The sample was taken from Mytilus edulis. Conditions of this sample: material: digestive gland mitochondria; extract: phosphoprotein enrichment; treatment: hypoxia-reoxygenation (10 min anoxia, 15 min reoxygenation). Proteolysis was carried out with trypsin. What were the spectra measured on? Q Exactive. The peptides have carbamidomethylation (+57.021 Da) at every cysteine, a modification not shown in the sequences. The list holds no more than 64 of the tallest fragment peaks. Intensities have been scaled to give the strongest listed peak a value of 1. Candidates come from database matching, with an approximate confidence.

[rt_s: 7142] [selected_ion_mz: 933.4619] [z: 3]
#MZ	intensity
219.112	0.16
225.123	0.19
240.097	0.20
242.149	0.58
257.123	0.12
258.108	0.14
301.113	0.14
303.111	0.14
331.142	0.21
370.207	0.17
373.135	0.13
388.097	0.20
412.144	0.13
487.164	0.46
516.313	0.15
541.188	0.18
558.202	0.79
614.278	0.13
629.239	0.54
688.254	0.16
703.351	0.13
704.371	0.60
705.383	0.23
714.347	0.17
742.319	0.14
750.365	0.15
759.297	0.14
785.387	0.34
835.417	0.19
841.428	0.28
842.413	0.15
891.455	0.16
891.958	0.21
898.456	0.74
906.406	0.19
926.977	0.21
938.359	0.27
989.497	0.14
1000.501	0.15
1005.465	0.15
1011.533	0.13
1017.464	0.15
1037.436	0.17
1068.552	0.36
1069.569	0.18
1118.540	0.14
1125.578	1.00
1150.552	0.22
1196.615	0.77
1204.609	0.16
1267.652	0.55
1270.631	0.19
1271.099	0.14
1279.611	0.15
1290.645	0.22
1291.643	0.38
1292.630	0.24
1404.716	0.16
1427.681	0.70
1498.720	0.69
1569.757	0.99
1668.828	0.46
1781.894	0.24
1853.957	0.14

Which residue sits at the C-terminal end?
Arginine (R).

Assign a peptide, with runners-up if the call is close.
LQQEDGQFALVAACAAGGIGHGMLVER, 99%

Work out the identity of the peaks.
516.313 -> y4 | 704.371 -> y6 | 841.428 -> y7 | 898.456 -> y8 | 1011.533 -> y9 | 1068.552 -> y10 | 1125.578 -> y11 | 1196.615 -> y12 | 1267.652 -> y13 | 1427.681 -> y14 | 714.347 -> y14(2+) | 1498.720 -> y15 | 1569.757 -> y16 | 785.387 -> y16(2+) | 1668.828 -> y17 | 1781.894 -> y18 | 891.455 -> y18(2+) | 926.977 -> y19(2+) | 1000.501 -> y20(2+) | 1150.552 -> y23(2+) | 242.149 -> b2 | 370.207 -> b3 | 614.278 -> b5 | 1017.464 -> b9 | 225.123 -> b2-NH3 | 219.112 -> internal FA | 240.097 -> internal QE-H2O | 257.123 -> internal QQ | 258.108 -> internal QE | 301.113 -> internal DGQ | 303.111 -> internal AAC | 373.135 -> internal QED | 891.958 -> y18(2+) M+1

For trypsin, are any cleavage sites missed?
None.

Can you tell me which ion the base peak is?
Peak m/z 1125.578 -> y11: the last 11 residues (GGIGHGMLVER), charge 1+.

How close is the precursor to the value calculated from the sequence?
Against the calculated m/z of 933.4619, the error is 0.0 ppm.